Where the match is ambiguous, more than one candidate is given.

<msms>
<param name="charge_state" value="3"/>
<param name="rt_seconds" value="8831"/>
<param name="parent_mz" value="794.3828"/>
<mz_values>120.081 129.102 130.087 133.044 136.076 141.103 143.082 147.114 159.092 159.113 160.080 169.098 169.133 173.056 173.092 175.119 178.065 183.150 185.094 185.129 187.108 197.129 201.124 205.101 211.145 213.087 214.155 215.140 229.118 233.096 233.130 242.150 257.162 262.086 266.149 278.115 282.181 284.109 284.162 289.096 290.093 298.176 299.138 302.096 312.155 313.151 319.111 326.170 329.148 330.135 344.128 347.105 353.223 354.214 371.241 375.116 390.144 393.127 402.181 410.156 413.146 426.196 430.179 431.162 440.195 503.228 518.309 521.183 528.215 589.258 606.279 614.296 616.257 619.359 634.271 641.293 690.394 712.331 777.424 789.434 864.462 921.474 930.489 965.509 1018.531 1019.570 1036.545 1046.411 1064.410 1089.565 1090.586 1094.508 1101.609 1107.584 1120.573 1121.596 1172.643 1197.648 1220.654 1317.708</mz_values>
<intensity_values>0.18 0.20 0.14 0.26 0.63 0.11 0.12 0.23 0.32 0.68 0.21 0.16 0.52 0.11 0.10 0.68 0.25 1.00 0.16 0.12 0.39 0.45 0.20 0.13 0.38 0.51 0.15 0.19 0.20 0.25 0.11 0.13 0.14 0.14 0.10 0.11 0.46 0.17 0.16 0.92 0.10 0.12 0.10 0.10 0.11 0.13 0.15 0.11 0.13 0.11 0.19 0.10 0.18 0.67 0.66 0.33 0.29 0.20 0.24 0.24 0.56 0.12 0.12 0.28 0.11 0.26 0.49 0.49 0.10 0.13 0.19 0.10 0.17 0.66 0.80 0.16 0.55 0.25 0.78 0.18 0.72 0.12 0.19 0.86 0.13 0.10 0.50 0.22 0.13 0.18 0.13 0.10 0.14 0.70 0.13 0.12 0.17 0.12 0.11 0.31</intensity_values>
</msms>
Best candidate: MTC[Carbamidomethyl]QLPDMSPIAATSSATFPVR [50%]; MTC[Carbamidomethyl]QIPDMSPIAATSSATFPVR [50%]
Measured neutral mass: 2380.127 Da
Explained peaks (top candidate):
imm F	120.08
imm C(cam)	133.04
AA internal	143.08
PV-CO internal	169.13
AT internal	173.09
y1	175.12
LP-CO internal	183.15
SP internal	185.09
IA internal	185.13
PV internal	197.13
a2	205.10
LP internal	211.15
PD internal	213.09
QL-CO internal	214.16
b2	233.10
QL internal	242.15
y2-NH3	257.16
TC[Carbamidomethyl] internal	262.09
PIA internal	282.18
C[Carbamidomethyl]Q internal	289.10
SPI internal	298.18
LPD internal	326.17
PDM internal	344.13
y3-NH3	354.21
y3	371.24
b3-H2O	375.12
TC[Carbamidomethyl]Q internal	390.14
b3	393.13
C[Carbamidomethyl]QL internal	402.18
PDMS internal	431.16
TC[Carbamidomethyl]QL internal	503.23
y4	518.31
b4	521.18
PDMSP internal	528.22
a5	606.28
b5-H2O	616.26
y5	619.36
b5	634.27
PDMSPI internal	641.29
y6	690.39
y7	777.42
y8	864.46
y9	965.51
y10-H2O	1018.53
y10	1036.55
b9-H2O	1046.41
b9	1064.41
y11-H2O	1089.57
y11	1107.58
y12	1220.65
y13	1317.71

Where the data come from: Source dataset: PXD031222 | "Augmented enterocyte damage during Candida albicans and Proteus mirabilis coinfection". The study covers Candida albicans and Proteus mirabilis HI4320. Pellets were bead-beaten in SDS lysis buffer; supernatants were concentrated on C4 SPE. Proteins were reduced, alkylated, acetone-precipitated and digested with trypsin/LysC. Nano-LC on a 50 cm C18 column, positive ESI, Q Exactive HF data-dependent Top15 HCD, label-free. The sample: strain: HI4320; medium: KBM cell culture medium; treatment: none (unconditioned medium); time: 5 h. Cleaved with trypsin. Acquisition was done on Q Exactive HF.